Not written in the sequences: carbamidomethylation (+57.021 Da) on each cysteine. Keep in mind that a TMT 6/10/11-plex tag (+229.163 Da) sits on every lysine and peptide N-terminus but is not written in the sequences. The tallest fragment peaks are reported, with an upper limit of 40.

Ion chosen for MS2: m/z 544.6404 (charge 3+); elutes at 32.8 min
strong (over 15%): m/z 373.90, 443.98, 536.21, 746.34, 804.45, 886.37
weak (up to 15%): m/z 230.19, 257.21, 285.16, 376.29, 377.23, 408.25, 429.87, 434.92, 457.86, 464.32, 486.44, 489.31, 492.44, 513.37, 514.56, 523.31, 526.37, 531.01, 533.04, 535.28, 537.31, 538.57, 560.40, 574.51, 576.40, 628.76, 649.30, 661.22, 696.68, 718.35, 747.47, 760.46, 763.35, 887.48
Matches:
#1 GTWSGPAPLCK, probability 90%
PTMs: only the fixed ones
Molecular formula: C68[13C]8H120N16[15N]2O19S
Explained intensity: 76%
Source protein: Complement receptor type 2 (CR2, P20023)
Position in protein: 584-594
Species: Homo sapiens
Ions assigned: 373.90 is y4++ | 886.37 is b7+ | 443.98 is b7++ | 746.34 is y4+ | 536.21 is y2+ | 887.48 is b7+ M+1 | 376.29 is y1+ | 492.44 is b8++ | 457.86 is y6++ | 408.25 is b6++ | 628.76 is b10++ | 747.47 is y4+ M+1 | 718.35 is b5+ | 486.44 is y7++ | 537.31 is y2+ M+1 | 661.22 is b4+ | 377.23 is y1+ M+1 | 649.30 is y3+

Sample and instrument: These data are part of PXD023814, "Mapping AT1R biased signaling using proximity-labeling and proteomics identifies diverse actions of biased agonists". Sample species: Homo sapiens. The sample: material: cells (streptavidin-enriched proximity-labeled proteins); genotype: doxycycline-inducible AT1R-APEX overexpression; extract: biotin-streptavidin enrichment; method: TMT multiplexed labeling, Orbitrap. The enzyme used for digestion was trypsin. Fragmentation | CID. The fragment scans are low resolution (about ±0.5 m/z).